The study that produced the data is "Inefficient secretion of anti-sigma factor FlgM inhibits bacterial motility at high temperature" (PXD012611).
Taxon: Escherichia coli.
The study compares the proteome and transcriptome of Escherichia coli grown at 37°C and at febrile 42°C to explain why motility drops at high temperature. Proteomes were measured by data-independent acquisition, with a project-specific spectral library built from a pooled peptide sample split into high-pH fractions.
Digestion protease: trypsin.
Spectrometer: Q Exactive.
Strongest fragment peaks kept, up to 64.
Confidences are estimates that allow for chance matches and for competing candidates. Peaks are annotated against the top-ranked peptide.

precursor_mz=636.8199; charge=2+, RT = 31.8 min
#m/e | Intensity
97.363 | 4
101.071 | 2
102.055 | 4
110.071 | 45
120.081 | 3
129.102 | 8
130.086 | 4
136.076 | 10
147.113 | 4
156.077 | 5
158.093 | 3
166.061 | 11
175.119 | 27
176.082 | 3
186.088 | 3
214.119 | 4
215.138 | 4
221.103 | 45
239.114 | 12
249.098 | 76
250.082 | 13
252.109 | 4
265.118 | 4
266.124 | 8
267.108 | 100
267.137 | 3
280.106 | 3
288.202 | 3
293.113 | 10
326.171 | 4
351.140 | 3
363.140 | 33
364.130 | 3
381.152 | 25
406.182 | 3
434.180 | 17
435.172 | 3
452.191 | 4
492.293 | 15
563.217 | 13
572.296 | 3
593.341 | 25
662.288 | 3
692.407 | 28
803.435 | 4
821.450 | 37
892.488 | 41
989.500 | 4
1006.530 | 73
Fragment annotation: y1 +R = 175.119; y2 +I = 288.202; y4 +GF = 492.293; y5 +T = 593.341; y6 +V = 692.407; y7 +E = 821.450; y8 +A = 892.488; y9 +N = 1006.530; y10²⁺ +H = 572.296; b2 +EH = 267.108; b3 +N = 381.152; b4 +A = 452.191; y1-NH3 = 158.093; y7-H2O = 803.435; y9-NH3 = 989.500; b2-H2O = 249.098; b3-H2O = 363.140; b4-H2O = 434.180; b5-H2O = 563.217; b6-H2O = 662.288; a1 = 102.055; a2 = 239.114; internal NA = 186.088; internal HN = 252.109; imm(H) = 110.071; imm(F) = 120.081
Match: EHNAEVTGFIR (confidence 0.99)
PTMs: none
Chemical formula: C55H85N17O18
Calculated mass: 1271.6258 Da
Error: -0.5 ppm
Intensity explained: 79%
Bond coverage: 9 of 10
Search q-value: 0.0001
From protein: Elongation factor Ts (tsf, P0A6P3)
Protein positions: 248-258
Protein's organism: Escherichia coli
Measured neutral mass: 1271.625 Da
Order taken from the database: G8-F9